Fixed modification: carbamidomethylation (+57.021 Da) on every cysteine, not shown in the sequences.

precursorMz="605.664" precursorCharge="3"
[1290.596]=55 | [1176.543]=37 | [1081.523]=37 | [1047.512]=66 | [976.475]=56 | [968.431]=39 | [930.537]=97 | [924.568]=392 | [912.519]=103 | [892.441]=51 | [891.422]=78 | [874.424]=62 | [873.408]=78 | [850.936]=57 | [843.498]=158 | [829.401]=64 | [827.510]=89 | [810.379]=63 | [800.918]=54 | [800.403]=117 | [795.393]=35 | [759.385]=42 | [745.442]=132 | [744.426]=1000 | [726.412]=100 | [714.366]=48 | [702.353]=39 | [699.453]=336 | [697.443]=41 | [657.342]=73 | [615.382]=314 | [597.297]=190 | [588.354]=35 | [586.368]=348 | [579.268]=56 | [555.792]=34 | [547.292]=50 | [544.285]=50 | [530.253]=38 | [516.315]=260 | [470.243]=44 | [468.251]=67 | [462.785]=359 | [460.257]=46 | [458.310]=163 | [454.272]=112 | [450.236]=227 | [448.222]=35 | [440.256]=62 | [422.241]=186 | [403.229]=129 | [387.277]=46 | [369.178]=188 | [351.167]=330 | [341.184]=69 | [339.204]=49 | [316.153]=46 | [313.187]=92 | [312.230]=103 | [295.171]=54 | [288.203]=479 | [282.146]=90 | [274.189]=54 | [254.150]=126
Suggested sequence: QLAFTNTDPQIQALVR [secure]
Chemical formula: C80H131N23O25 | Intensity explained: 29% | Cleavages seen: 9 of 15 | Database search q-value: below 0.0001 | Neutral mass: 1813.970 Da
Ion assignments: 274.19 = y2; 313.19 = b3; 339.20 = PQI internal; 387.28 = y3; 454.27 = y8-17(2+); 458.31 = y4; 460.26 = b4; 462.79 = y8(2+); 544.29 = b5-17; 586.37 = y5; 657.34 = b6-18; 699.45 = y6; 827.51 = y7; 873.41 = b8-18; 891.42 = b8; 924.57 = y8

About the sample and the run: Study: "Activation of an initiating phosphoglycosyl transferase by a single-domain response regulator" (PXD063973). Organism of origin: Myxococcus xanthus DK 1622. Recorded for this sample: strain: DK1622 background; material: cells. The digestion used trypsin. Acquisition details: instrument Orbitrap Exploris 480, fragmentation HCD.